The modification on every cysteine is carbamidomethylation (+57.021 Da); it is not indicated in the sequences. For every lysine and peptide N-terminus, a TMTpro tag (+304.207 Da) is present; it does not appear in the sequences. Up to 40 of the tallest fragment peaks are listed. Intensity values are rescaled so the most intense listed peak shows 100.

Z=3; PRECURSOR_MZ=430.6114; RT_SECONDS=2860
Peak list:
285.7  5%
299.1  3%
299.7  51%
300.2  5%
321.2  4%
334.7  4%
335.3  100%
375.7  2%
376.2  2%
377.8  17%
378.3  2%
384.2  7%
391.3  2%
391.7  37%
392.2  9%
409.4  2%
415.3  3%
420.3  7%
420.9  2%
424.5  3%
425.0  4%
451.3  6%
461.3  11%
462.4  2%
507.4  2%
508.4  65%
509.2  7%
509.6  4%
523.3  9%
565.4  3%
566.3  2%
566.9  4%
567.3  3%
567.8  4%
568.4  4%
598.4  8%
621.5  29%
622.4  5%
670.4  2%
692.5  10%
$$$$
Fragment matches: y(1) +K at 451.3, y(2) +G at 508.4, y(3) +I at 621.5, y(4) +A at 692.5, y(5)++ +H at 415.3, b(2) +GV at 461.3, b(3) +H at 598.4, b(3)++ at 299.7, b(4)++ +A at 335.3, b(5)++ +I at 391.7, b(6)++ +G at 420.3, b(2) isotope at 462.4, y(2) isotope at 509.2, y(3) isotope at 622.4
Top hit: GVHAIGK 0.99
PTMs: only the fixed ones
Chemical formula: C46[13C]14H102N12[15N]4O14
Monoisotopic mass: 1288.8113 Da
Share of listed intensity explained: 76%
Backbone bonds with an ion: 5 of 6
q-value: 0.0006
Taxon: Streptomyces formicae
Order taken from the database: G1-V2

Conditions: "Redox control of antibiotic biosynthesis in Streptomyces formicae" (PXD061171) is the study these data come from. Species sampled: Streptomyces formicae. The sample: material: whole-cell biomass; medium: SFM agar; time: 5 days growth. The proteins underwent trypsin digestion. MS/MS on Orbitrap Eclipse, fragmentation by CID. Expect fragment mass errors of up to 0.5 m/z.